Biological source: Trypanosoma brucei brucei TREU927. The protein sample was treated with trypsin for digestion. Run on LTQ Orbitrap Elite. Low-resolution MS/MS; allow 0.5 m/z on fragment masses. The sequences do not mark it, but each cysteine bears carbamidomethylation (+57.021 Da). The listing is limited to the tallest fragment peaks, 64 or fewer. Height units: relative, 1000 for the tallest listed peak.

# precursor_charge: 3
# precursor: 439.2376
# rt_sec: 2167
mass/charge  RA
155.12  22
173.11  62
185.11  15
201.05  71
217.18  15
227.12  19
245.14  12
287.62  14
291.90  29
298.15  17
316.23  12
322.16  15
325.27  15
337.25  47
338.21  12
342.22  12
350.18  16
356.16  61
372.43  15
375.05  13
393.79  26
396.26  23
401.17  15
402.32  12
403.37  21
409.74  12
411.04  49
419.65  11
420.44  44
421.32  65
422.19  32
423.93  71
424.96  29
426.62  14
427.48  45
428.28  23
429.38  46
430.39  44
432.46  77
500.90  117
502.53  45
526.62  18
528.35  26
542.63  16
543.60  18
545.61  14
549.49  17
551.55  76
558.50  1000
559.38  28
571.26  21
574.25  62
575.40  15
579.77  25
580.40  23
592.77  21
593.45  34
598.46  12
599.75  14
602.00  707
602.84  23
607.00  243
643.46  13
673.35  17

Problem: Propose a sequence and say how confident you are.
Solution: LSDITLVFHDR, 99%

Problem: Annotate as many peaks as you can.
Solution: 173.11 a2; 201.05 b2; 337.25 y5++; 393.79 y6++; 429.38 b4; 500.90 y8++; 558.50 y9++; 574.25 y4; 575.40 y4 isotope; 602.00 y10++

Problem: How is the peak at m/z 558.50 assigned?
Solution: It is y9++ at m/z 558.50: the last 9 residues (DITLVFHDR), charge 2+.

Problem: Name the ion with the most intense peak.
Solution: It is y9++ at m/z 558.50: the last 9 residues (DITLVFHDR), charge 2+.

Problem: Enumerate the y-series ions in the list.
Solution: y4, y5, y6, y8, y9 and y10.